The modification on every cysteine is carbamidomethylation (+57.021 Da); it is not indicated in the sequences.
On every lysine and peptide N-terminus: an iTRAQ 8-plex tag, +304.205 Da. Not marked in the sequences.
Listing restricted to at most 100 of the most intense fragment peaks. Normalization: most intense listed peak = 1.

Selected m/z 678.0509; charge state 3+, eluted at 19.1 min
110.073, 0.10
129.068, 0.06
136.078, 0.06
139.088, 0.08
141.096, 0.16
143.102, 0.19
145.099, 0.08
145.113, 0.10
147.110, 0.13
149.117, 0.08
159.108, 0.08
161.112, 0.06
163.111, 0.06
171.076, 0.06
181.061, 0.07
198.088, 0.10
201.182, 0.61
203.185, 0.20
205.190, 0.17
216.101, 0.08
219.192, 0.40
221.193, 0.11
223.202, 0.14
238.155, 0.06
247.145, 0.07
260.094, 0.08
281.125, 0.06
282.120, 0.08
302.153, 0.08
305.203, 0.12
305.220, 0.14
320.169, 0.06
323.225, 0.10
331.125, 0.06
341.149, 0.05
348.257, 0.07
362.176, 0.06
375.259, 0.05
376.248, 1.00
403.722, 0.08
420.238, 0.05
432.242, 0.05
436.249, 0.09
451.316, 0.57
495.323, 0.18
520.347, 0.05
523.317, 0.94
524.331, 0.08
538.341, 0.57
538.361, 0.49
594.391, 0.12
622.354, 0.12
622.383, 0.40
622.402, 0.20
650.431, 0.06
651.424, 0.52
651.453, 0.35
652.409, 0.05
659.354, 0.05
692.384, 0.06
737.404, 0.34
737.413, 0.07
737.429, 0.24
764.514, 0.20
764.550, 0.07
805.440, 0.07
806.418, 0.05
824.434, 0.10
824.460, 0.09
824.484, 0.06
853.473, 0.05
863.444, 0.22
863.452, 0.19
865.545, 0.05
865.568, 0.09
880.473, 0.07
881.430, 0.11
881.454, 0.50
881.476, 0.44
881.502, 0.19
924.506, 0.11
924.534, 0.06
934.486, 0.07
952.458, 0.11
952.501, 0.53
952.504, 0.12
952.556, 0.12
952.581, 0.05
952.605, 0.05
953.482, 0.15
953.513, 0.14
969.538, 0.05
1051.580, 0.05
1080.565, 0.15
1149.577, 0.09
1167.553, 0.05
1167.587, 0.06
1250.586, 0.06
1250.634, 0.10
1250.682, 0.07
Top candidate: AFVDSGAQSTIISK (0.99)
Calculated mass: 2031.1462 Da
Intensity explained: 40%
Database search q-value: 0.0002
Order not shown by the fragments: none
Ions assigned:
y1: 451.32
y2: 538.34
y3: 651.42
y4: 764.51
y5: 865.57
y6: 952.61
b1: 376.25
b2: 523.32
b3: 622.38
b4: 737.41
b5: 824.43
b6: 881.48
b7: 952.50
b8: 1080.57
b9: 1167.59
y2-H2O: 520.35
b6-H2O: 863.45
b7-H2O: 934.49
b9-H2O: 1149.58
b10-H2O: 1250.63
a1: 348.26
a2: 495.32
a3: 594.39
a6: 853.47
a7: 924.51
internal-DSGA: 331.13

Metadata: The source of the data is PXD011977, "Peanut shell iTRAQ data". Derived from Arachis hypogaea. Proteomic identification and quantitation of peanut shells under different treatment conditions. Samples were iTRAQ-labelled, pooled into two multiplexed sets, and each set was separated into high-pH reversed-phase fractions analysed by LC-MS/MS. Sample conditions: run type: fraction series; material: shell; extract: high-pH reversed-phase peptide fraction; itraq channels: mixed treatment conditions. Proteins were subjected to digestion with trypsin. Note that the instrument was TripleTOF 5600.